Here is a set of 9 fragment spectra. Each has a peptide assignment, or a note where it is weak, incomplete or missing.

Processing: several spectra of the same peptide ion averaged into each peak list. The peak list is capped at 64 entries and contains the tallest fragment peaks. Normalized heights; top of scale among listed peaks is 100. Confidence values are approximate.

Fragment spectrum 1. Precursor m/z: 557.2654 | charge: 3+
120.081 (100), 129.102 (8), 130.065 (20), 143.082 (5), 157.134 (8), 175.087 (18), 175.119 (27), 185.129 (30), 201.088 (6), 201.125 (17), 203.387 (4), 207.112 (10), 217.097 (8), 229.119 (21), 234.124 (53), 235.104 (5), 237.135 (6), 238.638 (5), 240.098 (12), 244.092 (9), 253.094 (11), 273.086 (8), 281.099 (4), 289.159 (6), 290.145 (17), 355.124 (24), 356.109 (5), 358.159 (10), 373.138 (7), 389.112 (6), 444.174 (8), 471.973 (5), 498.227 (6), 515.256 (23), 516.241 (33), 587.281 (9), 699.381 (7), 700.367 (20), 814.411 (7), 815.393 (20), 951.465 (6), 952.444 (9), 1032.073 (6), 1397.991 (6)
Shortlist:
* NFDEIVHDLAPEN(+0.98)R | 0.98
Explained intensity: 63%
Source protein: Malate synthase G (glcB, P37330)
Location: 38-51
Order not shown by the fragments: N1-V6, P11-E12
Marked peaks: [(120.08, "imm F"), (157.13, "internal LA-CO"), (175.12, "y1+"), (185.13, "internal LA"), (201.09, "y3-H2O++"), (201.13, "internal DL-CO"), (229.12, "internal DL"), (234.12, "a2+"), (237.14, "internal VH"), (253.09, "internal HD"), (290.15, "y2+"), (358.16, "internal DEI"), (498.23, "y4-H2O+"), (516.24, "y4+"), (587.28, "y5+"), (700.37, "y6+"), (815.39, "y7+"), (952.44, "y8+")]

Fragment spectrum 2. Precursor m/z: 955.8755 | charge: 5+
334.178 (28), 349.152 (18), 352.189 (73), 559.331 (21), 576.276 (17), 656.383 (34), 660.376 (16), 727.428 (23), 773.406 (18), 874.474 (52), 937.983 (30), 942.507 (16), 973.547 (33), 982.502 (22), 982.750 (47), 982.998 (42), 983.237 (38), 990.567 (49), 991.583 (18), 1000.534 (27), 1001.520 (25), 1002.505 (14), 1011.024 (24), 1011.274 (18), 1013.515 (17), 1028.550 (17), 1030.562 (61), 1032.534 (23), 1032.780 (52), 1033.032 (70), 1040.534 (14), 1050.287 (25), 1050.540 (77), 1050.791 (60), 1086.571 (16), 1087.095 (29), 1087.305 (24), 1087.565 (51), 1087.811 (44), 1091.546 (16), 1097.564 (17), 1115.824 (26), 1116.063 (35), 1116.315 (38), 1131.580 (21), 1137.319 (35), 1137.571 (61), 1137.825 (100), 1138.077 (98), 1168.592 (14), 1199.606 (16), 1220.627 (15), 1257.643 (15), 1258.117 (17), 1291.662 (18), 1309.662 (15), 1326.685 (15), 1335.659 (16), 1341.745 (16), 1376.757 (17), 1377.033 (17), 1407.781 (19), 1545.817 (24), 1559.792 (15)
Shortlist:
* N(+0.98)LSN(+0.98)FASLGSEC(+57.02)TVDRELKALAQAMHQAGKPLGFMC(+57.02)IAPAMLPK | 0.55
Marked peaks: [(559.33, "y5+"), (656.38, "y6+"), (727.43, "y7+"), (773.41, "y14++"), (1000.53, "y9+"), (1131.58, "y10+"), (1309.66, "y36+++"), (1326.69, "y25++"), (1335.66, "y12+"), (1545.82, "y14+")]

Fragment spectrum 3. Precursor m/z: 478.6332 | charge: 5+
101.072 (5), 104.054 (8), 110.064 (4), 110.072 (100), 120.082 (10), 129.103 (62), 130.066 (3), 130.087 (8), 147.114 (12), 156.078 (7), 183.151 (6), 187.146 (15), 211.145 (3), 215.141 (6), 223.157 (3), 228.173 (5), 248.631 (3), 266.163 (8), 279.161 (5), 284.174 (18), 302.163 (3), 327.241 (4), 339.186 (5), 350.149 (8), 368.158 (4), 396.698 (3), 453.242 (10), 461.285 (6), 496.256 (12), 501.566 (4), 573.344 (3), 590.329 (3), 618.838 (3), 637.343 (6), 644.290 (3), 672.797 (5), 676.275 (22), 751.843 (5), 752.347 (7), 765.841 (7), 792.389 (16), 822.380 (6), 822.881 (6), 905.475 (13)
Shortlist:
* MRESGDIHSHHGWLHLPDHK | 0.90
Explained intensity: 70%
Source protein: Selenocysteine-specific elongation factor (selB, P14081)
Location: 465-484
Order not shown by the fragments: M1-D6, I7-H11, H15-L16, P17-D18
Marked peaks: [(104.05, "imm M"), (110.07, "imm H"), (129.10, "y1-H2O+"), (130.09, "y1-NH3+"), (147.11, "y1+"), (183.15, "internal LP-CO"), (211.15, "internal LP"), (248.63, "y4++"), (266.16, "y2-H2O+"), (284.17, "y2+"), (350.15, "internal PDH"), (461.29, "internal LHLP"), (496.26, "y4+"), (644.29, "b11++"), (672.80, "b12++"), (676.28, "b6+"), (765.84, "b13++"), (792.39, "y13-NH3++"), (822.38, "b14++"), (822.88, "b14++ 13C")]

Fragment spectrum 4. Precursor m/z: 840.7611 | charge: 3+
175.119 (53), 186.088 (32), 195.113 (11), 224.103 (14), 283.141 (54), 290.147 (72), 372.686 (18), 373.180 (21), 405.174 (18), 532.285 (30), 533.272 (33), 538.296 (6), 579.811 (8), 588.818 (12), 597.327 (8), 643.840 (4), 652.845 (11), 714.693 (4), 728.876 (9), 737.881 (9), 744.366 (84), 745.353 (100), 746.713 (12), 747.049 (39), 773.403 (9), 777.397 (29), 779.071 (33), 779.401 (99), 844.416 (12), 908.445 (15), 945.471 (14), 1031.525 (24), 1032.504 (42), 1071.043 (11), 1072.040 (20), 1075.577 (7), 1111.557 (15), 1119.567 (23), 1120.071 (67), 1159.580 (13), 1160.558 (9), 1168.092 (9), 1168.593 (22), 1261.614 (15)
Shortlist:
* NAPPPTKPVETQTQSTVPNKN(+0.98)DR | 0.65
* NAPPPTKPVETQTQSTVPDKNDR | 0.20
Marked peaks (first sequence): [(175.12, "y1+"), (186.09, "b2+"), (195.11, "internal PP"), (283.14, "b3+"), (290.15, "y2+"), (372.69, "y6++"), (405.17, "y3+"), (533.27, "y4+"), (744.37, "y6+"), (746.71, "y20+++"), (779.07, "y21+++"), (1071.04, "y19++"), (1119.57, "y20++"), (1159.58, "y10+"), (1168.09, "y21++"), (1168.59, "y21++ 13C")]

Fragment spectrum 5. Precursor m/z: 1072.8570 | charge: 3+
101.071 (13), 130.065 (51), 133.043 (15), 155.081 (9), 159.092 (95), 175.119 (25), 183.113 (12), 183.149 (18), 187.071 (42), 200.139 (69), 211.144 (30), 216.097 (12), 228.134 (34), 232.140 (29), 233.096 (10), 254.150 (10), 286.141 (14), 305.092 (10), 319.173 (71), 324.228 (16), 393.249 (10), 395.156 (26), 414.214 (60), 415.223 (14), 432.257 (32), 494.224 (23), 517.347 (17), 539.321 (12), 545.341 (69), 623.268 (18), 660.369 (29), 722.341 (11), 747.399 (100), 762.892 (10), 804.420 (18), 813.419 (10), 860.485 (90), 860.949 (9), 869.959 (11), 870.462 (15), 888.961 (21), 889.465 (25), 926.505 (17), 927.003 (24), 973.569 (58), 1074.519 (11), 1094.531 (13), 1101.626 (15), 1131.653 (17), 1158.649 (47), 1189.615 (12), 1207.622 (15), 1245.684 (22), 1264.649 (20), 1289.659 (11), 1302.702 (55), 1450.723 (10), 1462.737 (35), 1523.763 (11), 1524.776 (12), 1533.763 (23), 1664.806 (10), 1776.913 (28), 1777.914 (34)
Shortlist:
* NLWLN(+0.98)TGHGTLGWTMAC(+57.02)GSGQLLSDLLSGR | 0.99
Explained intensity: 60%
Source protein: D-amino acid dehydrogenase (dadA, P0A6J5)
Location: 372-401
Order not shown by the fragments: N1-L2, L4-T14
Marked peaks: [(101.07, "imm Q"), (133.04, "imm C(cam)"), (159.09, "imm W"), (175.12, "y1+"), (200.14, "a2+"), (228.13, "b2+"), (232.14, "y2+"), (233.10, "internal TM"), (305.09, "internal C(+57.02)GS"), (319.17, "y3+"), (414.21, "b3+"), (415.22, "b3+ 13C"), (432.26, "y4+"), (545.34, "y5+"), (660.37, "y6+"), (747.40, "y7+"), (860.49, "y8+"), (973.57, "y9+"), (1101.63, "y10+"), (1158.65, "y11+"), (1245.68, "y12+"), (1302.70, "y13+"), (1462.74, "y14+"), (1533.76, "y15+"), (1664.81, "y16+")]

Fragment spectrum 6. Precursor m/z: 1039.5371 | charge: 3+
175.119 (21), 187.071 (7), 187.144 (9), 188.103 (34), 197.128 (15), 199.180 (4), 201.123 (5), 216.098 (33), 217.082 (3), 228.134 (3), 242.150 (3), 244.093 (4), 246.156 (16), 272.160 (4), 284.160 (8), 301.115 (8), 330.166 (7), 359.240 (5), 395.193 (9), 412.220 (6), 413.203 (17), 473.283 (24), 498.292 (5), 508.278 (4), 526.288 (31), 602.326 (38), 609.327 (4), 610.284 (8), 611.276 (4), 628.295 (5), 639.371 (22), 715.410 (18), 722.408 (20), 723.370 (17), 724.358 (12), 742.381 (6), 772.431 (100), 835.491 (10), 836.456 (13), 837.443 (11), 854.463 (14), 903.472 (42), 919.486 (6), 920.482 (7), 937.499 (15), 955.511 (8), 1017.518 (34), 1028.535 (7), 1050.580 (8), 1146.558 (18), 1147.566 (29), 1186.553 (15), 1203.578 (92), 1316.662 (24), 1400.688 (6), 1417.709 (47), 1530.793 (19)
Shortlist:
* M(+15.99)NLTELKNTPVSELITLGENMGLENLAR | 0.99
Explained intensity: 75%
Source protein: Transcription termination factor Rho (rho, P0AG30)
Location: 1-28
Order not shown by the fragments: M1-T9, P10-L14
Marked peaks: [(175.12, "y1+"), (187.07, "internal GE"), (188.10, "internal NT-CO"), (197.13, "internal PV"), (216.10, "internal NT"), (217.08, "internal SE"), (228.13, "internal NL"), (244.09, "internal EN"), (246.16, "y2+"), (272.16, "internal TLG"), (284.16, "internal PVS"), (301.12, "internal GEN"), (330.17, "internal SEL"), (359.24, "y3+"), (412.22, "b4-CH4SO+"), (413.20, "internal PVSE"), (473.28, "y4+"), (526.29, "internal PVSEL"), (602.33, "y5+"), (639.37, "internal PVSELI"), (715.41, "y6+"), (772.43, "y7+"), (903.47, "y8+"), (1017.52, "y9+"), (1028.54, "y19++"), (1146.56, "y10+"), (1186.55, "y11-NH3+"), (1203.58, "y11+"), (1316.66, "y12+"), (1400.69, "y13-NH3+"), (1417.71, "y13+"), (1530.79, "y14+")]

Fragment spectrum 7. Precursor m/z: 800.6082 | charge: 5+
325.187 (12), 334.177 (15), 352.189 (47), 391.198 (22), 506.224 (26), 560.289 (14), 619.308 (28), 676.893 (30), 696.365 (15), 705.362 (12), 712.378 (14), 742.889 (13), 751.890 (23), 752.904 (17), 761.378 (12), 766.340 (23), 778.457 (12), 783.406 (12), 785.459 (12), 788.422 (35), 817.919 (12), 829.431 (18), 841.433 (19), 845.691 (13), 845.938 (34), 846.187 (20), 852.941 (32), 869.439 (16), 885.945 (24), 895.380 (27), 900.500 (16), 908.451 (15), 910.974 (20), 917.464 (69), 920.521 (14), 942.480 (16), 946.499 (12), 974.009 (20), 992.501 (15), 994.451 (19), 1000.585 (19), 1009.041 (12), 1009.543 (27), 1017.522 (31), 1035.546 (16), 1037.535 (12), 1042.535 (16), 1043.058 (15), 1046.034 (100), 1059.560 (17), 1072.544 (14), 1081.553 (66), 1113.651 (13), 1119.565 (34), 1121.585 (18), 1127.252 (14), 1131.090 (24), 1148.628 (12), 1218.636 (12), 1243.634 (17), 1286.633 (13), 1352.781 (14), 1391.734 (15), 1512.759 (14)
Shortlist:
* N(+0.98)LYDLPPEEAKEIPQVAGSLEEALNELDLDREFLK | 0.45
* NLYDLPPEEAKEIPQ(+0.98)VAGSLEEALNELDLDREFLK | 0.40
The doubt is over which residue is modified.
Source protein: Glutamine synthetase (glnA, P0A9C5)
Location: 396-430
Marked peaks (first sequence): [(325.19, "internal PQV"), (696.37, "y11++"), (752.90, "y12++"), (788.42, "y13++"), (829.43, "y22+++"), (852.94, "y14++"), (908.45, "y15-H2O++"), (917.46, "y15++"), (920.52, "y7+"), (974.01, "y16++"), (1017.52, "y17++"), (1035.55, "y8+"), (1046.03, "y18++"), (1072.54, "y19-H2O++"), (1081.55, "y19++"), (1127.25, "y30+++"), (1131.09, "y20++"), (1148.63, "y9+"), (1243.63, "y22++")]

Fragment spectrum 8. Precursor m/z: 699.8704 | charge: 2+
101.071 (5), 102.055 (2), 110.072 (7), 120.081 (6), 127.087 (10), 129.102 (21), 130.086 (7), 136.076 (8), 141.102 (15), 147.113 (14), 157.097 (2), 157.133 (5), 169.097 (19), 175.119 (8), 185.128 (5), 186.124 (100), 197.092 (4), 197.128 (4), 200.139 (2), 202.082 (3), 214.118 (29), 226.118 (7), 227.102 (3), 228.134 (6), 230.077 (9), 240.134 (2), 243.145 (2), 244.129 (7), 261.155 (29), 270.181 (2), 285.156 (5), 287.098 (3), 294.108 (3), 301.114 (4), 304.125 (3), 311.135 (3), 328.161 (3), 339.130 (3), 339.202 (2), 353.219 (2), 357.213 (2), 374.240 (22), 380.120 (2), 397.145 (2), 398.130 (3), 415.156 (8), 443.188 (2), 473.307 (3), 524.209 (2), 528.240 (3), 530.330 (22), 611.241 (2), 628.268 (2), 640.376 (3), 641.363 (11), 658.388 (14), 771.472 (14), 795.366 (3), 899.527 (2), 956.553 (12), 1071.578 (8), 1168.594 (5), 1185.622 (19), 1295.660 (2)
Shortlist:
* NVNDGQIQGVINK | 0.99
Explained intensity: 75%
Source protein: Putative lipoprotein AcfD homolog (yghJ, P0CK95)
Location: 443-455
Order not shown by the fragments: N1-V2
Marked peaks: [(101.07, "imm Q"), (129.10, "y1-H2O+"), (130.09, "y1-NH3+"), (147.11, "y1+"), (157.10, "internal GV"), (186.12, "a2+"), (197.09, "b2-NH3+"), (200.14, "internal IN-CO"), (202.08, "internal ND-CO"), (214.12, "b2+"), (228.13, "internal IN"), (230.08, "internal ND"), (243.15, "y2-H2O+"), (244.13, "y2-NH3+"), (261.16, "y2+"), (270.18, "internal GVI"), (285.16, "internal QGV"), (287.10, "internal NDG"), (301.11, "internal DGQ"), (311.14, "b3-NH3+"), (328.16, "b3+"), (357.21, "y3-NH3+"), (374.24, "y3+"), (415.16, "internal NDGQ"), (443.19, "b4+"), (473.31, "y4+"), (530.33, "y5+"), (611.24, "b6-NH3+"), (628.27, "b6+"), (641.36, "y6-NH3+"), (658.39, "y6+"), (771.47, "y7+"), (899.53, "y8+"), (956.55, "y9+"), (1071.58, "y10+"), (1168.59, "y11-NH3+"), (1185.62, "y11+")]

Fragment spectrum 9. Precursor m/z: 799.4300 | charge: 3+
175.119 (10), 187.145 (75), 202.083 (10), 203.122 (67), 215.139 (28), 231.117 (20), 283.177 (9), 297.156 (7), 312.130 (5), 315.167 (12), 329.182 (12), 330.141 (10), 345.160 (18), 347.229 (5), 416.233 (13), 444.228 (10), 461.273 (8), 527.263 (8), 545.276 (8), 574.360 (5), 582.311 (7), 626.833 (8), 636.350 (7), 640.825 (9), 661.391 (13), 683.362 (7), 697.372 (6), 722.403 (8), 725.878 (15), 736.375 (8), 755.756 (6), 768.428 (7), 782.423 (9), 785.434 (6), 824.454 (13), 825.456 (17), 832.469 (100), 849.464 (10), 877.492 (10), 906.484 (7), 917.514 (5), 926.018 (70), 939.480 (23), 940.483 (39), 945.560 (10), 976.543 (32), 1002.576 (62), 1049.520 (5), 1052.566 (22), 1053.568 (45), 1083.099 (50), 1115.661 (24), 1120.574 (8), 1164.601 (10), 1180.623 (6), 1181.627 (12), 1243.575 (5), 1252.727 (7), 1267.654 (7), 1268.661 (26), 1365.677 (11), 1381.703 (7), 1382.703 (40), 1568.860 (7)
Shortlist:
* MVGGVTPGKGGTTHLGLPVFN(+0.98)TVR | 0.99
Explained intensity: 20%
Source protein: Succinate--CoA ligase [ADP-forming] subunit alpha (sucD, P0AGE9)
Location: 35-58
Order not shown by the fragments: P7-G8, K9-H14, P18-V23
Marked peaks: [(175.12, "y1+"), (203.12, "a2+"), (231.12, "b2+"), (283.18, "internal PGK"), (315.17, "internal GGVT"), (345.16, "b4+"), (416.23, "a5+"), (444.23, "b5+"), (527.26, "b6-H2O+"), (545.28, "b6+"), (640.83, "b14++"), (697.37, "b15++"), (725.88, "b16++"), (755.76, "y23+++"), (782.42, "b17++"), (849.46, "y16++")]

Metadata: Biological source: Escherichia coli. Method used for fragmentation: HCD.